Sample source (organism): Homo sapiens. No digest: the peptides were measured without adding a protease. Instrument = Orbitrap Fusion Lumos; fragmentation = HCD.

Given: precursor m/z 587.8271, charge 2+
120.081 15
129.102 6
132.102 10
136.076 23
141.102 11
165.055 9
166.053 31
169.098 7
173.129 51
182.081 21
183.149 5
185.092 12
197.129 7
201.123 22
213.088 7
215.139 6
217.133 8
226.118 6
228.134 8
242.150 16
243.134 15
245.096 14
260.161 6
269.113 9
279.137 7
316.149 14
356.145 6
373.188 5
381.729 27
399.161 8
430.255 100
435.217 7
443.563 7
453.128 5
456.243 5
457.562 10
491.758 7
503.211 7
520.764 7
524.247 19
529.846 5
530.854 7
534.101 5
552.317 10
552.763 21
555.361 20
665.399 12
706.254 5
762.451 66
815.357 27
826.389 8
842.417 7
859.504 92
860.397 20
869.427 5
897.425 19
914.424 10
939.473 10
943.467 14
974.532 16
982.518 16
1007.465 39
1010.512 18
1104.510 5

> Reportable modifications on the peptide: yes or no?
Nope.

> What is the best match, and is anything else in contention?
SLDPPLLTRY
Assignment confidence: 99%

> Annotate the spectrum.
imm(Y): 136.076
a2: 173.129
y1: 182.081
int DP-CO: 185.092
int LT-H2O: 197.129
b2: 201.123
int DP: 213.088
int LT: 215.139
b3: 316.149
y6++: 381.729
y7++: 430.255
y4: 552.317
y5: 665.399
y6: 762.451
y7: 859.504
y8: 974.532

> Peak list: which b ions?
b2 and b3.